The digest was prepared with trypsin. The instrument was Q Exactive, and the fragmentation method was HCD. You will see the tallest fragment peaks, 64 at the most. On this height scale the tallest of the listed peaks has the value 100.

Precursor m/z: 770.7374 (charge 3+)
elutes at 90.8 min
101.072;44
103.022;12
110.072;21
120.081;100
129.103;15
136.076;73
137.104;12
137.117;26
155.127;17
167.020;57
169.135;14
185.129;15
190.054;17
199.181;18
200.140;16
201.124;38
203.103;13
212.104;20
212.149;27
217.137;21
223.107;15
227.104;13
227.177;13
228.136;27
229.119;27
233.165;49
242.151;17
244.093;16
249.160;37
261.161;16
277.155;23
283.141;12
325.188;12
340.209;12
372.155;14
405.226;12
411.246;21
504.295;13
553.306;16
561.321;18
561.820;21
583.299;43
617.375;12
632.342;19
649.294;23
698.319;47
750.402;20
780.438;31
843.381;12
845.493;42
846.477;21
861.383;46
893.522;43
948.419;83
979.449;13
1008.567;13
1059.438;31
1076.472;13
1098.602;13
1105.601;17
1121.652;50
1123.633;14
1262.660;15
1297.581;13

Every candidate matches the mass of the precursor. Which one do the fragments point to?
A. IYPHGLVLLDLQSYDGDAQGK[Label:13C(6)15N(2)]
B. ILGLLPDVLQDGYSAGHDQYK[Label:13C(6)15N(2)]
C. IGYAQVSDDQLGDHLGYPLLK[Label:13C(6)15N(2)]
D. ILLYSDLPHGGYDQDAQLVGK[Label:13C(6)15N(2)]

Which one? A, IYPHGLVLLDLQSYDGDAQGK[Label:13C(6)15N(2)].

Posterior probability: 99%
Peak assignments: 101.072: imm Q | 110.072: imm H | 136.076: imm Y | 137.117: y1-18 | 155.127: y1 | 199.181: internal LL-28 | 201.124: internal LD-28 | 212.149: y2 | 227.177: internal LL | 229.119: internal LD | 242.151: internal LQ | 244.093: internal GDA | 249.160: a2 | 277.155: b2 | 283.141: y6-18^2 | 340.209: y3 | 372.155: internal GDAQ | 405.226: internal PHGL | 411.246: y4 | 504.295: internal PHGLV | 561.321: b10^2 | 561.820: b10^2 M+1 | 583.299: y6 | 617.375: internal PHGLVL | 698.319: y7 | 780.438: b7 | 843.381: y8-18 | 861.383: y8 | 893.522: b8 | 948.419: y9 | 1059.438: y10-17 | 1076.472: y10 | 1121.652: b10